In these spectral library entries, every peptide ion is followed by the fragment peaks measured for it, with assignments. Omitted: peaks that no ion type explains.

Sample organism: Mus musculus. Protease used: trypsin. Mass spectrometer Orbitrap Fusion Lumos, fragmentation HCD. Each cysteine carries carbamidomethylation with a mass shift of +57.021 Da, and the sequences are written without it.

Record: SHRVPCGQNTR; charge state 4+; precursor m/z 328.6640
175.12=0.842 (y1)
191.10=0.282 (b3++)
225.10=0.477 (b2)
240.64=0.652 (b4++)
276.17=0.487 (y2)
373.18=0.478 (y3-NH3)
381.20=0.582 (b3)
390.21=0.356 (y3)
480.27=1.000 (b4)
Confidence: 0.99

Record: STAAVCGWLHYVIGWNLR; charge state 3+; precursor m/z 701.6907
159.09=0.072 (Imm-W)
161.09=0.223 (a2)
171.08=0.426 (b2-H2O)
171.11=0.049 (AV internal)
173.09=0.054 (TA internal)
175.12=0.110 (y1)
189.09=0.231 (b2)
242.11=0.620 (b3-H2O)
251.15=0.070 (LH internal)
260.12=0.260 (b3)
301.13=0.057 (HY internal)
313.15=0.128 (b4-H2O)
331.16=0.332 (b4)
402.24=0.117 (y3)
404.14=0.210 (CGW internal)
412.22=0.081 (b5-H2O)
430.23=0.055 (b5)
517.22=0.072 (CGWL internal)
579.31=0.233 (y9++)
588.32=0.084 (y4)
635.86=0.066 (y10++)
645.34=0.622 (y5)
757.40=0.301 (y12++)
758.43=0.725 (y6)
828.92=0.130 (y13-NH3++)
837.43=1.000 (y13++)
857.50=0.595 (y7)
886.96=0.679 (y14++)
922.47=0.566 (y15++)
957.99=0.744 (y16++)
1020.56=0.850 (y8)
1157.62=0.836 (y9)
1270.69=0.323 (y10)
1513.80=0.123 (y12)
Confidence: 0.99

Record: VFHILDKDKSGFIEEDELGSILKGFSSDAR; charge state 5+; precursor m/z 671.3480
219.15=0.066 (a2)
223.15=0.042 (HI-CO internal)
240.13=0.135 (LGS-H2O internal)
242.18=0.064 (LK internal)
245.08=0.087 (ED internal)
246.16=0.413 (y2)
251.15=0.058 (HI internal)
258.14=0.086 (LGS internal)
371.23=0.045 (LGSI internal)
384.20=0.332 (b3)
434.22=0.087 (y8++)
490.76=0.108 (y9++)
497.29=0.143 (b4)
535.25=0.107 (y5)
547.30=0.062 (y10++)
590.82=0.152 (y11++)
610.82=0.048 (y12-NH3++)
619.33=1.000 (y12++)
625.32=0.075 (b16+++)
675.87=0.336 (y13++)
682.31=0.075 (y6)
694.37=0.111 (b12++)
725.39=0.062 (b6)
731.39=0.065 (y14-H2O++)
739.34=0.727 (y7)
750.91=0.154 (b13++)
797.90=0.198 (y15++)
815.43=0.150 (b14++)
853.43=0.058 (y16-H2O++)
853.92=0.051 (y16-NH3++)
862.43=0.119 (y16++)
867.43=0.301 (y8)
879.95=0.106 (b15++)
926.96=0.063 (y17++)
937.48=0.255 (b16++)
980.51=0.165 (y9)
992.99=0.103 (b17-H2O++)
993.49=0.148 (b17-H2O++ M+1)
1001.99=0.365 (b17++)
Confidence: 0.99

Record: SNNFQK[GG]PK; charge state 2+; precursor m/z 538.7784
120.08=0.120 (Imm-F)
129.10=0.430 (y1-H2O)
147.11=0.137 (y1)
174.09=0.079 (a2)
184.07=0.119 (b2-H2O)
185.05=0.238 (b2-NH3)
202.08=0.773 (b2)
226.15=0.111 (y2-H2O)
244.16=1.000 (y2)
299.10=0.197 (b3-NH3)
316.12=0.247 (b3)
371.20=0.107 (QK[GG] internal)
438.24=0.076 (y6++)
463.19=0.121 (b4)
486.30=0.600 (y3)
518.27=0.121 (FQK[GG] internal)
530.26=0.107 (precursor-NH3++)
597.33=0.324 (y4-NH3)
614.35=0.497 (y4)
761.42=0.496 (y5)
858.43=0.176 (y6-NH3)
875.46=0.592 (y6)
Confidence: 0.99

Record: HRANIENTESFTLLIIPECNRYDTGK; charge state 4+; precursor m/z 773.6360
187.14=0.042 (TL-CO internal)
199.18=0.105 (LL-CO internal)
215.14=0.048 (TL internal)
227.17=0.140 (LL internal)
305.18=0.088 (y3)
328.22=0.086 (TLL internal)
340.26=0.064 (LLI internal)
361.19=0.104 (b6++)
418.21=0.140 (b7++)
441.31=0.058 (TLLI internal)
459.73=0.103 (b8-H2O++)
468.74=0.081 (b8++)
479.24=0.040 (b4)
524.25=0.051 (b9-H2O++)
524.74=0.042 (b9-NH3++)
533.25=0.130 (b9++)
567.77=0.144 (b10-H2O++)
576.77=0.125 (b10++)
592.33=0.062 (b5)
611.27=0.055 (y10-H2O++)
620.27=0.527 (y10++)
641.30=0.081 (b11-H2O++)
650.30=0.053 (b11++)
676.82=0.226 (y11++)
691.82=0.250 (b12-H2O++)
700.83=0.139 (b12++)
721.37=0.148 (b6)
733.36=0.123 (y12++)
739.37=0.036 (y6)
748.37=0.131 (b13-H2O++)
757.37=0.098 (b13++)
789.90=0.186 (y13++)
805.41=0.062 (b14-NH3++)
813.91=0.084 (b14++)
835.41=0.134 (b7)
846.44=0.089 (y14++)
846.94=0.114 (y14++ M+1)
896.96=0.093 (y15++)
918.47=0.034 (b8-H2O)
970.50=0.045 (y16++)
1013.45=0.050 (y8)
1014.00=0.075 (y17++)
1047.48=0.042 (b9-H2O)
1065.51=0.108 (b9)
1134.53=0.066 (b10-H2O)
1142.49=0.046 (y9)
1152.54=0.051 (b10)
1222.51=0.066 (y10-NH3)
1239.54=1.000 (y10)
1352.63=0.248 (y11)
1465.72=0.090 (y12)
1578.79=0.034 (y13)
Confidence: 0.99

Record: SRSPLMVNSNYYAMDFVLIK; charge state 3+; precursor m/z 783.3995
202.08=0.134 (NS internal)
214.12=0.076 (VN internal)
260.20=0.121 (y2)
316.12=0.058 (NSN internal)
362.17=0.087 (DFV internal)
373.28=0.234 (y3)
386.21=0.074 (b7++)
394.14=0.068 (MDF internal)
472.35=0.084 (y4)
475.26=0.088 (DFVL internal)
477.74=0.061 (b9-H2O++)
486.75=0.077 (b9++)
493.21=0.072 (MDFV internal)
513.31=0.075 (a5)
541.31=0.329 (b5)
616.79=0.060 (b11-NH3++)
619.42=0.189 (y5)
625.30=0.306 (b11++)
644.35=0.138 (a6)
672.35=0.931 (b6)
698.32=0.065 (b12-NH3++)
734.44=0.253 (y6)
743.42=0.229 (a7)
771.42=0.712 (b7)
865.49=0.550 (y7)
885.46=0.354 (b8)
936.52=1.000 (y8)
944.49=0.078 (a9)
954.48=0.126 (b9-H2O)
972.49=0.174 (b9)
1068.52=0.062 (b10-H2O)
1069.52=0.104 (b10-NH3)
1086.53=0.557 (b10)
1099.58=0.807 (y9)
1221.60=0.174 (a11)
1232.57=0.077 (b11-NH3)
1249.60=0.243 (b11)
1262.65=0.237 (y10)
1376.69=0.091 (y11)
1412.68=0.058 (b12)
1463.73=0.065 (y12)
Confidence: 0.99